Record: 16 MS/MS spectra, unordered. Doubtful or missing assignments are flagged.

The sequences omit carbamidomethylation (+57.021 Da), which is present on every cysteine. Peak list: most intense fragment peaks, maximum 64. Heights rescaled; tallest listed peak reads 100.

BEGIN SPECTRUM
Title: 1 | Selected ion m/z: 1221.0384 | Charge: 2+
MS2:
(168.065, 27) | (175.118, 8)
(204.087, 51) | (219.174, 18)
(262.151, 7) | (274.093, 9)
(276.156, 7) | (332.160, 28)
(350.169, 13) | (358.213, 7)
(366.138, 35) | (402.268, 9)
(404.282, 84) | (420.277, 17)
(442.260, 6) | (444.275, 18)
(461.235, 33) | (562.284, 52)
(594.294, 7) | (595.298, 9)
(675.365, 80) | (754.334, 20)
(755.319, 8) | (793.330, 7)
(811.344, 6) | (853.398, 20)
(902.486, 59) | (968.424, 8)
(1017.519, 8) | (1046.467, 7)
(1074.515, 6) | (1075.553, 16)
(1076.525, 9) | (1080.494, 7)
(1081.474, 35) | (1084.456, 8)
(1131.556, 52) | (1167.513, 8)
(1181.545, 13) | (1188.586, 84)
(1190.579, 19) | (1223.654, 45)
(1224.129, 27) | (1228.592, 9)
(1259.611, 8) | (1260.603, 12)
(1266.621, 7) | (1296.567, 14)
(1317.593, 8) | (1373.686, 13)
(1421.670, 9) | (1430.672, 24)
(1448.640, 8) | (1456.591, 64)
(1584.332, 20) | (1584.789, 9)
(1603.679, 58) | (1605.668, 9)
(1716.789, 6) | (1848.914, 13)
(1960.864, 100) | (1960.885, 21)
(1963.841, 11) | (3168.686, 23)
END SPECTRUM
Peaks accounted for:
| m/z | ion |
|---|---|
| 175.118 | y1 |
| 262.151 | y2 |
| 594.294 | y5 |
| 754.334 | y6 |
| 853.398 | y7 |
| 968.424 | y8 |
| 1181.545 | y10 |
| 1296.567 | y11 |
| 1456.591 | y12 |
| 1603.679 | y13 |
| 1960.864 | y16 |
| 1046.467 | y17(2+) |
| 350.169 | b3 |
| 793.330 | y13-H2O(2+) |
| 332.160 | b3-H2O |
| 358.213 | internal PFL |
Peptide matches:
- FTTMPFLFCN[+0.9840]VNDVCNFASR (confidence 0.95)
Elemental formula: C108H157N27O32S3
Theoretical neutral mass: 2440.0650 Da
Precursor mass error: -1.1 ppm
Intensity explained: 26%
Source protein: Collagen alpha-3(IV) chain (COL4A3, Q01955)
Taxon: Homo sapiens

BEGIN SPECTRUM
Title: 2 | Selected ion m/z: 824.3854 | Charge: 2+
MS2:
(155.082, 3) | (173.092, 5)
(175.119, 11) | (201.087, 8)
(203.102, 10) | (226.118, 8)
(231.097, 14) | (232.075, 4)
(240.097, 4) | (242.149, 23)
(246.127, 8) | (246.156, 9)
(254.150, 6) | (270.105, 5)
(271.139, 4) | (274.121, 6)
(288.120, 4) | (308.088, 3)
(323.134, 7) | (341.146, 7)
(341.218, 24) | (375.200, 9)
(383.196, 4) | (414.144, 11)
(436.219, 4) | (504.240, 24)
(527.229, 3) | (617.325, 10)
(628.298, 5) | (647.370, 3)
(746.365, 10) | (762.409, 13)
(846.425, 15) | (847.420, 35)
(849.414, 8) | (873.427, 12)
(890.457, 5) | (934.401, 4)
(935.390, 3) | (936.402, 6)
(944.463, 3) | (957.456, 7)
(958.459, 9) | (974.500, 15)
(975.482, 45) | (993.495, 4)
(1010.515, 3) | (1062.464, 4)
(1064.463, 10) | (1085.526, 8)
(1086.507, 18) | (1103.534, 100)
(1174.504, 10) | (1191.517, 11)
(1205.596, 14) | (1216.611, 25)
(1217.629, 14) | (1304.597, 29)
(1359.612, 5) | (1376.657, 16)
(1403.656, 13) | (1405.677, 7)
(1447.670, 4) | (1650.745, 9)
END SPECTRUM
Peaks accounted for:
| m/z | ion |
|---|---|
| 175.119 | y1 |
| 246.156 | y2 |
| 375.200 | y3 |
| 504.240 | y4 |
| 617.325 | y5 |
| 746.365 | y6 |
| 847.420 | y7 |
| 975.482 | y8 |
| 1103.534 | y9 |
| 1216.611 | y10 |
| 1376.657 | y11 |
| 1447.670 | y12 |
| 201.087 | b2 |
| 957.456 | y8-H2O |
| 958.459 | y8-NH3 |
| 1085.526 | y9-H2O |
| 1086.507 | y9-NH3 |
| 1359.612 | y11-NH3 |
| 414.144 | b4-H2O |
| 527.229 | b5-H2O |
| 173.092 | a2 |
| 203.102 | internal TQ[+0.9840]-CO |
| 231.097 | internal TQ[+0.9840] |
| 232.075 | internal AC |
| 242.149 | internal LQ |
| 246.127 | internal CL-CO |
| 274.121 | internal CL |
Peptide matches:
- EAACLQQTQ[+0.9840]IEEAR (confidence 0.98)
Elemental formula: C66H110N20O27S
Theoretical neutral mass: 1646.7570 Da
Precursor mass error: -0.5 ppm
Intensity explained: 59%
Source protein: Agrin (AGRN, O00468)
Taxon: Homo sapiens

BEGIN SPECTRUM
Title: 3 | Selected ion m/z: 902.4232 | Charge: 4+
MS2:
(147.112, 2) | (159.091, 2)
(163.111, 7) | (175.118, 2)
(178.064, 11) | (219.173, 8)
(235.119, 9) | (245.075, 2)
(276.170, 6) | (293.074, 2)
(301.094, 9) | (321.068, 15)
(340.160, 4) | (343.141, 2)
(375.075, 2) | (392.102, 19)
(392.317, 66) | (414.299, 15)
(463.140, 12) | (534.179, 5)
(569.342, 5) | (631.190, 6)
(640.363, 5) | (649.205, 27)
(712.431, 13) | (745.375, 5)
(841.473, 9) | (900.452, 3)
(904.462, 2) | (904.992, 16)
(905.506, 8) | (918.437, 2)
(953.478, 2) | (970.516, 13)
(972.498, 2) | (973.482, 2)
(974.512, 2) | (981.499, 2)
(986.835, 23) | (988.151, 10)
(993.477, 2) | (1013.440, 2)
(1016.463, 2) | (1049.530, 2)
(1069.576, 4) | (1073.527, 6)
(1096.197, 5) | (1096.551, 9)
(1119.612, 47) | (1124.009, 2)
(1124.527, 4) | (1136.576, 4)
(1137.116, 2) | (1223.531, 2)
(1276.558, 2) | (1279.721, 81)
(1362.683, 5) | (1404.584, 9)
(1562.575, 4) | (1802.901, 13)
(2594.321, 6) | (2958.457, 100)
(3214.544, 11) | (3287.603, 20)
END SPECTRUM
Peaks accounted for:
| m/z | ion |
|---|---|
| 147.112 | y1 |
| 712.431 | y6 |
| 841.473 | y7 |
| 970.516 | y8 |
| 1069.576 | y9 |
| 1279.721 | y11 |
| 640.363 | y11(2+) |
| 1362.683 | y22(2+) |
| 2958.457 | y24 |
| 986.835 | y24(3+) |
| 1096.197 | y28(3+) |
| 321.068 | b2 |
| 392.102 | b3 |
| 463.140 | b4 |
| 534.179 | b5 |
| 649.205 | b6 |
| 1562.575 | b13 |
| 953.478 | y8-NH3 |
| 631.190 | b6-H2O |
| 293.074 | a2 |
| 235.119 | internal PH |
| 245.075 | internal DE |
| 276.170 | internal FK |
| 340.160 | internal PQN |
Peptide matches:
- CCAAADPHECYAK[+27.9949]VFDEFKPLVEEPQNLIK (confidence 0.25)
- CCAAADPHECYAKVFDEFK[+27.9949]PLVEEPQNLIK (confidence 0.10)
These differ only in where the modification sits.

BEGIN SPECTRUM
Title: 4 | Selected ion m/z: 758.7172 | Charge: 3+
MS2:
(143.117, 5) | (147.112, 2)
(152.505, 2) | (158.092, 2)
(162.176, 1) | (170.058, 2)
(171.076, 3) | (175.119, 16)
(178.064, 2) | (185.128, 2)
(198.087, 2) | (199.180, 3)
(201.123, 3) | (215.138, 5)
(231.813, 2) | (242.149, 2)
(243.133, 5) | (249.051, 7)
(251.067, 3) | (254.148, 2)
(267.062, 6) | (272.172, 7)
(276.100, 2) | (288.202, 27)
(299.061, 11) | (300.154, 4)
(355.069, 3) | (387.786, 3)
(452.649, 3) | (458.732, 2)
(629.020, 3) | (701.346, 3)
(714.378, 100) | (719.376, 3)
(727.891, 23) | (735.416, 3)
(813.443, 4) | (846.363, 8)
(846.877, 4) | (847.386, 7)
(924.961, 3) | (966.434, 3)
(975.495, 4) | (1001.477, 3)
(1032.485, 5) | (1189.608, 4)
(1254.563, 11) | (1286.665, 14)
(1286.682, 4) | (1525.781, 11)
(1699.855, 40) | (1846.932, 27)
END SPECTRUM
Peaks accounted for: no ion series assigned
Peptide matches: unidentified

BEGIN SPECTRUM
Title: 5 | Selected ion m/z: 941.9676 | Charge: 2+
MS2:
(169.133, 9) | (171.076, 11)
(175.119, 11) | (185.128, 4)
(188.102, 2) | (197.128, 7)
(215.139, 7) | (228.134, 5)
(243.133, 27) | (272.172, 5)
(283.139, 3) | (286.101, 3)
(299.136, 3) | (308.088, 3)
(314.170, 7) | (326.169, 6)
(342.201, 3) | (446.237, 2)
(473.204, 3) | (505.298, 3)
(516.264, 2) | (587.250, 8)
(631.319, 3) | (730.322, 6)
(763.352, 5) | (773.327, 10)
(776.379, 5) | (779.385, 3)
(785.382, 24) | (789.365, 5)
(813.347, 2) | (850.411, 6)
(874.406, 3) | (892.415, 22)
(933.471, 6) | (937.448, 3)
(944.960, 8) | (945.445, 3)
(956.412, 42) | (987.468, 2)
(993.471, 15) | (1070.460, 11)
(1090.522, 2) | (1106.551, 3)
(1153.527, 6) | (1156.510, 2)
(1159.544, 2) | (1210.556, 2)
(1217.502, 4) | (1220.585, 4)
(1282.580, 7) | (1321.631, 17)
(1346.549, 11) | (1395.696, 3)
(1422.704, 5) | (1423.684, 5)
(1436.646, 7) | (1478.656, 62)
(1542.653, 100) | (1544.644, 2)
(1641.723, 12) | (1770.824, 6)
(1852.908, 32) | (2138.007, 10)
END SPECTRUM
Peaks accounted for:
| m/z | ion |
|---|---|
| 505.298 | y4 |
| 892.415 | y7 |
| 993.471 | y8 |
| 1106.551 | y9 |
| 1220.585 | y10 |
| 1321.631 | y11 |
| 1422.704 | y12 |
| 785.382 | y13(2+) |
| 185.128 | b2 |
| 314.170 | b3 |
| 874.406 | y7-H2O |
| 776.379 | y13-H2O(2+) |
Peptide matches:
- IAEFTTNLTEEEEK[+14.0157]SK (confidence 0.60)
- IAEFTTNLTEEEE[+14.0157]KSK (confidence 0.20)
- IAEFTTNLTEEEEKSK[+14.0157] (confidence 0.05)
These differ only in where the modification sits.
Source protein: Myosin-9 (MYH9, P35579)
Taxon: Homo sapiens

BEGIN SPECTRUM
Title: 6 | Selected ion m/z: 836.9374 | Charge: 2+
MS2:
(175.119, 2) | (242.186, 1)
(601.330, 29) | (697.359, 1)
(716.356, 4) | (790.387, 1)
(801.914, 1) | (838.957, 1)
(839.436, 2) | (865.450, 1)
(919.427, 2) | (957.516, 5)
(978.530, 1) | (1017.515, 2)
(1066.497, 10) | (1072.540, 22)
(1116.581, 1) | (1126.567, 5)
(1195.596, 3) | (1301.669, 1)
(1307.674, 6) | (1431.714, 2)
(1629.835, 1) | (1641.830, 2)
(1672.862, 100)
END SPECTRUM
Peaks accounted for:
| m/z | ion |
|---|---|
| 175.119 | y1 |
| 601.330 | y5 |
| 716.356 | y6 |
| 1126.567 | y10 |
| 1431.714 | y13 |
| 957.516 | b9 |
| 1072.540 | b10 |
| 1672.862 | prec |
Peptide matches:
- GR[+28.0313]GFTPVVDDPVTER (confidence 0.40)

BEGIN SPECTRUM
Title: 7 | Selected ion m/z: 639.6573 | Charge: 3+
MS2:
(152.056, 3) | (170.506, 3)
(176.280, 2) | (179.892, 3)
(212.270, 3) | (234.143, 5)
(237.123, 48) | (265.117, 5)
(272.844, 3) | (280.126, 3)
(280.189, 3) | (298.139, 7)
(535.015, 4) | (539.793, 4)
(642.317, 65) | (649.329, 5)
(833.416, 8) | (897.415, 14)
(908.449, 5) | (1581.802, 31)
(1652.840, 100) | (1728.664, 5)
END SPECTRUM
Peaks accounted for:
| m/z | ion |
|---|---|
| 234.143 | y2 |
| 1581.802 | y18 |
| 1652.840 | y19 |
| 908.449 | y20(2+) |
| 265.117 | b2 |
| 237.123 | a2 |
Peptide matches:
- TYAGGTASATK[+14.0157]VSASSGATSK (confidence 0.25)

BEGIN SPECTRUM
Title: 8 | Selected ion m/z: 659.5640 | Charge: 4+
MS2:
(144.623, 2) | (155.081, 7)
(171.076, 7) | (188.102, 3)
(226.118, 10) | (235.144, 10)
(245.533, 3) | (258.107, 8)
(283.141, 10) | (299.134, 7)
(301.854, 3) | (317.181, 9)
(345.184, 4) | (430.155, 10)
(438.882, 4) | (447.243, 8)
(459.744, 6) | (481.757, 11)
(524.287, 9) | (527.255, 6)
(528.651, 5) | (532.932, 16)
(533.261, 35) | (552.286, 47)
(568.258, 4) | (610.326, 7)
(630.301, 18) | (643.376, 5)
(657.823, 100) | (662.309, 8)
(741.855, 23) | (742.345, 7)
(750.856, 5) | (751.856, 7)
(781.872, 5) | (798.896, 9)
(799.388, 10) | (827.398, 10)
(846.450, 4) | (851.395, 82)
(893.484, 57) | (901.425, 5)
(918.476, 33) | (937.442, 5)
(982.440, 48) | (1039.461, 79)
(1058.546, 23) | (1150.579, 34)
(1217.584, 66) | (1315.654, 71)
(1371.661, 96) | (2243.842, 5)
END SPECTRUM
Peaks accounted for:
| m/z | ion |
|---|---|
| 317.181 | y3 |
| 918.476 | y9 |
| 459.744 | y9(2+) |
| 1217.584 | y12 |
| 657.823 | y13(2+) |
| 438.882 | y13(3+) |
| 1371.661 | y14 |
| 798.896 | y16(2+) |
| 532.932 | y16(3+) |
| 827.398 | y17(2+) |
| 552.286 | b6 |
| 851.395 | b9 |
| 982.440 | b10 |
| 1039.461 | b11 |
| 741.855 | y15-NH3(2+) |
| 155.081 | internal GP |
| 171.076 | internal P[+15.9949]G |
| 226.118 | internal PQ |
| 283.141 | internal GPQ |
| 299.134 | internal GAP[+15.9949]G |
Peptide matches:
- RGPP[+15.9949]GAP[+15.9949]GEMGPQGPP[+15.9949]GEP[+15.9949]GFRGAP[+15.9949]GK (confidence 0.35)

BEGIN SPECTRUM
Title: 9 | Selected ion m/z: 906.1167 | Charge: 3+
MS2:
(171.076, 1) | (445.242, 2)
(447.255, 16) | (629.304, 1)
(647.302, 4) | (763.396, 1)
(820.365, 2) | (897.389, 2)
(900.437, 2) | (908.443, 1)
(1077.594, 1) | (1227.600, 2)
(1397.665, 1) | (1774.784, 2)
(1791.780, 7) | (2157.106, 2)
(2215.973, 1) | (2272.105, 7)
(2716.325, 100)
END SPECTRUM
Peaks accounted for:
| m/z | ion |
|---|---|
| 445.242 | y5 |
| 820.365 | y15(2+) |
| 1077.594 | b10 |
| 2157.106 | b19 |
| 2272.105 | b20 |
| 900.437 | prec-NH3(3+) |
| 2716.325 | prec |
Peptide matches:
- LRLPQVSPADSGEYVCRVEN[+0.9840]GSGPK (confidence 0.55)

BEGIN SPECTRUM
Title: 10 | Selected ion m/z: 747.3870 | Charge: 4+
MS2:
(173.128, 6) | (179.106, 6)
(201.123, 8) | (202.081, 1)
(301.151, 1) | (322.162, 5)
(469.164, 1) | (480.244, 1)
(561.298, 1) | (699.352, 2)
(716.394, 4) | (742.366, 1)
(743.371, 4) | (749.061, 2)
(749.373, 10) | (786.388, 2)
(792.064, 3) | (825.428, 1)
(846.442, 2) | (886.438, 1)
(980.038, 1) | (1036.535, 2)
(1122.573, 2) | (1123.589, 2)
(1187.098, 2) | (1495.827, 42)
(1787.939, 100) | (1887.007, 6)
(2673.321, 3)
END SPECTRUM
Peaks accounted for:
| m/z | ion |
|---|---|
| 716.394 | y12(2+) |
| 1787.939 | y15 |
| 1887.007 | y16 |
| 1122.573 | y20(2+) |
| 1187.098 | y21(2+) |
| 2673.321 | y24 |
| 201.123 | b2 |
| 173.128 | a2 |
| 202.081 | internal SN |
| 301.151 | internal SNV |
Peptide matches:
- SLLSNVEGDNAVPMQHNNRPTQPLK[+14.0157]GR (confidence 0.35)

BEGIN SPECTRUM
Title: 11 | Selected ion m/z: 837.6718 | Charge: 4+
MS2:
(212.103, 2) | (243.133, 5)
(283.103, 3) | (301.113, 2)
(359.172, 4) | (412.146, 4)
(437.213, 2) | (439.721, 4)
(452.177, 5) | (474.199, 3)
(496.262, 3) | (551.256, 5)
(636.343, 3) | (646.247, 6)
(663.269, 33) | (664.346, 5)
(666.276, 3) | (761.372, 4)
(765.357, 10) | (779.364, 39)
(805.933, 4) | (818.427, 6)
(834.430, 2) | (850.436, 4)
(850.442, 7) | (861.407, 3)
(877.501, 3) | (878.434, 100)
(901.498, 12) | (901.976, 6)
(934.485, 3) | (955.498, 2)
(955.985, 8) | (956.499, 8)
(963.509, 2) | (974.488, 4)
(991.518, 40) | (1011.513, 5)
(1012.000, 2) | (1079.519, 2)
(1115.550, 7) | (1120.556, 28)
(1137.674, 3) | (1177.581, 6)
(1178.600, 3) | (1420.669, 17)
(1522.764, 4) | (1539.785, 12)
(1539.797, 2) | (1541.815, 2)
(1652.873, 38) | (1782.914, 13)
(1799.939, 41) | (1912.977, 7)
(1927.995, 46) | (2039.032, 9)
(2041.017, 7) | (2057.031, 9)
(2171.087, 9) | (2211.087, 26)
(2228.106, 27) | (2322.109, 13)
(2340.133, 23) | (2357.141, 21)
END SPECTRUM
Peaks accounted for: no ion series assigned
Peptide matches: none found

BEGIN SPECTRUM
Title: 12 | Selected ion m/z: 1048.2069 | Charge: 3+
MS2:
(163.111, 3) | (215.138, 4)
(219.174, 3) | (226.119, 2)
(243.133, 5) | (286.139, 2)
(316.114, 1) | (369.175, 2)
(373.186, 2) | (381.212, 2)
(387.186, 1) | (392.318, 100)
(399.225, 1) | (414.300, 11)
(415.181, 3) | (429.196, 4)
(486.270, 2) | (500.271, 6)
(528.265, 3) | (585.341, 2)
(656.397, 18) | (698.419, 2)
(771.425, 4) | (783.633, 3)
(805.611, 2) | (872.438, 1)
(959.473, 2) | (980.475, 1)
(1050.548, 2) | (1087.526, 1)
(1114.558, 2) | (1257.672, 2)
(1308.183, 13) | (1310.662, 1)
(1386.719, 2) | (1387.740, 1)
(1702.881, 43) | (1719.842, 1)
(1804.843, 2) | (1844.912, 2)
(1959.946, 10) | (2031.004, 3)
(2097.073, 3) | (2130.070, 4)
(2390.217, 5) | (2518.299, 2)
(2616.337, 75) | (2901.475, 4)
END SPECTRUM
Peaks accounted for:
| m/z | ion |
|---|---|
| 656.397 | y6 |
| 771.425 | y7 |
| 1114.558 | y10 |
| 1804.843 | y17 |
| 959.473 | y18(2+) |
| 2031.004 | y19 |
| 2130.070 | y20 |
| 2390.217 | y22 |
| 2518.299 | y23 |
| 1308.183 | y24(2+) |
| 243.133 | b2 |
| 429.196 | b4 |
| 528.265 | b5 |
| 215.138 | a2 |
| 500.271 | a5 |
Peptide matches:
- IEEGVPQFLVLISSGK[+14.0157]SDDEVDDPAVELK (confidence 0.20)
- IEEGVPQFLVLISSGKSD[+14.0157]DEVDDPAVELK (confidence 0.05)
- IEEGVPQFLVLISSGKSDD[+14.0157]EVDDPAVELK (confidence 0.05)
These differ only in where the modification sits.

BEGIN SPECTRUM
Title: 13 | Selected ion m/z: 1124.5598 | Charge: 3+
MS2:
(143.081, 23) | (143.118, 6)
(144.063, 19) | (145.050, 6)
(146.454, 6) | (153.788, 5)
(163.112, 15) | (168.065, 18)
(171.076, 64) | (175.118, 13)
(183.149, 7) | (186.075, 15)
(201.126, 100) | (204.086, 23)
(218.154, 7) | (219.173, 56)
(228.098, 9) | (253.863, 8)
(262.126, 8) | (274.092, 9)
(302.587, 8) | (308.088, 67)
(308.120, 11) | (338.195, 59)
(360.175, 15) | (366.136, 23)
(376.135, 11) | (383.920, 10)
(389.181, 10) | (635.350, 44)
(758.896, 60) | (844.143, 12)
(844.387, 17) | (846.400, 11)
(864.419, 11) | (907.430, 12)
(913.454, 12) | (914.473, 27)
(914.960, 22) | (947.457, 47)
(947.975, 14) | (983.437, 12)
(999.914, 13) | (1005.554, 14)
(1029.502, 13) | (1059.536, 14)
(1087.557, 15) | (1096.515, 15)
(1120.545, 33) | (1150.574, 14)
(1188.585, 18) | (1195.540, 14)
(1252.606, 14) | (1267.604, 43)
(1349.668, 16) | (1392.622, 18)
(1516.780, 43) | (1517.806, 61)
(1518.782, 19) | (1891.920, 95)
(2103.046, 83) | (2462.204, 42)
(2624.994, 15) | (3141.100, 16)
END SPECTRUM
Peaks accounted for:
| m/z | ion |
|---|---|
| 175.118 | y1 |
| 635.350 | y5 |
| 1005.554 | y8 |
| 1516.780 | y13 |
| 758.896 | y13(2+) |
| 1891.920 | y16 |
| 2462.204 | y22 |
| 907.430 | b7 |
| 1267.604 | b11 |
| 171.076 | b3-NH3(2+) |
| 376.135 | internal PMM[+15.9949] |
Peptide matches:
- NDKSYWLSTTAPLPMM[+15.9949]PVAEDEIKPYISR via the M+3 peak (confidence 0.40)
- NDKSYWLSTTAPLPM[+15.9949]MPVAEDEIKPYISR via the M+3 peak (confidence 0.25)
- NDKSYWLSTTAPLP[+15.9949]MMPVAEDEIKPYISR via the M+3 peak (confidence 0.20)
These differ only in where the modification sits.
Source protein: Collagen alpha-2(IV) chain (COL4A2, P08572)
Taxon: Homo sapiens

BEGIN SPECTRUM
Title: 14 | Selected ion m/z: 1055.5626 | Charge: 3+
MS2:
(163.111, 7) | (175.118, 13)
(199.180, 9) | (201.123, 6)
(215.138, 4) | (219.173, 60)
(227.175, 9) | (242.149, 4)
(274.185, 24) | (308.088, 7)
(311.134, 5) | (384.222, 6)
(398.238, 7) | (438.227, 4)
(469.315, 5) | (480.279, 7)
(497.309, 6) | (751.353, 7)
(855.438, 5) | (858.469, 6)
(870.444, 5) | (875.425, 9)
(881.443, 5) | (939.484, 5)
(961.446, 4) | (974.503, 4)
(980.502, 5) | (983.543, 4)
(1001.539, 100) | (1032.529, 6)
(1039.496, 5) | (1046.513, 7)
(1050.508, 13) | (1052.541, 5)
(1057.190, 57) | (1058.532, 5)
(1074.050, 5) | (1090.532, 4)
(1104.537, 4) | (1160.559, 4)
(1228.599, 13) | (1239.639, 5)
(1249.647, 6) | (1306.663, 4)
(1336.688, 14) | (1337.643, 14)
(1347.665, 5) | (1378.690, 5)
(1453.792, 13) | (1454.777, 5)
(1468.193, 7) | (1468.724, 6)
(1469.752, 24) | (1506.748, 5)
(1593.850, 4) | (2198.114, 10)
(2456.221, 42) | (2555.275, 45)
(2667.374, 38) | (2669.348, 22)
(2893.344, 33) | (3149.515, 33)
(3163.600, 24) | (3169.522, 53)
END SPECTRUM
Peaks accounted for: no ion series assigned
Peptide matches: not identified

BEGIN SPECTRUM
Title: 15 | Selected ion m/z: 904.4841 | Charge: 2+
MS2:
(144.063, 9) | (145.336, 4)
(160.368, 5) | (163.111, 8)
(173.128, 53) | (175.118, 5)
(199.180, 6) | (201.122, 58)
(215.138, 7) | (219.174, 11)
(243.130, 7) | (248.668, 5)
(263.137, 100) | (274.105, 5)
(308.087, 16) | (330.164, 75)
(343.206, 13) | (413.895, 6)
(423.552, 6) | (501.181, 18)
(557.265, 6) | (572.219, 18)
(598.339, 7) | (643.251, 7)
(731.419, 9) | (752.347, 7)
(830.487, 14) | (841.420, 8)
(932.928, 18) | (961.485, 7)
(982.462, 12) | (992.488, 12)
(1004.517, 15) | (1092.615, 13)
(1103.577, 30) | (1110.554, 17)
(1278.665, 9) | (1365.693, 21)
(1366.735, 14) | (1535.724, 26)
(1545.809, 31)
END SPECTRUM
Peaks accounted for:
| m/z | ion |
|---|---|
| 263.137 | y2 |
| 598.339 | y5 |
| 1092.615 | y11 |
| 1278.665 | y13 |
| 1365.693 | y14 |
| 201.122 | b2 |
| 330.164 | b3 |
| 1545.809 | b16 |
| 173.128 | a2 |
| 215.138 | internal EI-CO |
| 243.130 | internal EI |
Peptide matches:
- TVEISGEGGPLGIHVVPF (confidence 0.90)
Elemental formula: C83H130N20O25
Theoretical neutral mass: 1806.9516 Da
Precursor mass error: +1.1 ppm
Intensity explained: 53%
Source protein: Partitioning defective 3 homolog B (PARD3B, Q8TEW8)
Taxon: Homo sapiens

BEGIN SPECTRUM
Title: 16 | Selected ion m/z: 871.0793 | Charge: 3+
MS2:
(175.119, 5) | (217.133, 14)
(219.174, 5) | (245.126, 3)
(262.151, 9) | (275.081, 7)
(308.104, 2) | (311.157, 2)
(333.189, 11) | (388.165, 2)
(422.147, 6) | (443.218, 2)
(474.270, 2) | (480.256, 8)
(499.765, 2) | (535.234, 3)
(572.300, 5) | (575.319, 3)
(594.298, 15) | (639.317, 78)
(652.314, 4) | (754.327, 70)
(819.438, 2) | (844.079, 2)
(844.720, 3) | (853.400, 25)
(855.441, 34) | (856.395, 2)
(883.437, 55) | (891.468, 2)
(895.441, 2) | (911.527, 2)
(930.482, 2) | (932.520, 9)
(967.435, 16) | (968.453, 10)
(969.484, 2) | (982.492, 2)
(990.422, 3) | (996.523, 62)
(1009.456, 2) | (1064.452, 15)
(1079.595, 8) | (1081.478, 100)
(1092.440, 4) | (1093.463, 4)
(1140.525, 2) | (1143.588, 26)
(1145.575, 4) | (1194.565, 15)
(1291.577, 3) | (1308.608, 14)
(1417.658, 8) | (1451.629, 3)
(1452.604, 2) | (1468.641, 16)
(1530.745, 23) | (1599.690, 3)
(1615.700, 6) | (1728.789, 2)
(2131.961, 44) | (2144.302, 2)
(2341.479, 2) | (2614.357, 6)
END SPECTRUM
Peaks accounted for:
| m/z | ion |
|---|---|
| 175.119 | y1 |
| 262.151 | y2 |
| 333.189 | y3 |
| 480.256 | y4 |
| 594.298 | y5 |
| 754.327 | y6 |
| 853.400 | y7 |
| 967.435 | y8 |
| 1081.478 | y9 |
| 1194.565 | y10 |
| 1308.608 | y11 |
| 1468.641 | y12 |
| 1615.700 | y13 |
| 1728.789 | y14 |
| 639.317 | b5 |
| 883.437 | b7 |
| 996.523 | b8 |
| 1143.588 | b9 |
| 572.300 | b9(2+) |
| 652.314 | b10(2+) |
| 1417.658 | b11 |
| 1530.745 | b12 |
| 2131.961 | b17 |
| 245.126 | y2-NH3 |
| 1064.452 | y9-NH3 |
| 1291.577 | y11-NH3 |
| 474.270 | b4-H2O |
| 575.319 | b5-CH4SO |
| 311.157 | b5-H2O(2+) |
| 819.438 | b7-CH4SO |
| 932.520 | b8-CH4SO |
| 1079.595 | b9-CH4SO |
| 855.441 | a7 |
| 275.081 | internal CN |
| 308.104 | internal FC |
| 388.165 | internal CNI |
| 422.147 | internal FCN |
| 535.234 | internal LFCN |
Peptide matches:
- K[+28.0313]FSTM[+15.9949]PFLFCNINNVCNFASR (confidence 0.85)
Elemental formula: C116H175N31O32S3
Theoretical neutral mass: 2610.2182 Da
Precursor mass error: -0.8 ppm
Intensity explained: 89%
Source protein: Collagen alpha-1(IV) chain (COL4A1, P02462)
Taxon: Homo sapiens

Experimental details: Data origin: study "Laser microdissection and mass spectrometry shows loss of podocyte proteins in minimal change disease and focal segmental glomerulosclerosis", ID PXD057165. This one is from Homo sapiens. FFPE kidney sections on PEN slides, deparaffinized; glomeruli laser-microdissected; proteins extracted by heating at 98°C in Tris/zwittergent, reduced with TCEP, alkylated with iodoacetamide, digested with trypsin/LysC; label-free LC-MS/MS on Q Exactive. Digestion of the proteins employed trypsin. Data were collected on Q Exactive.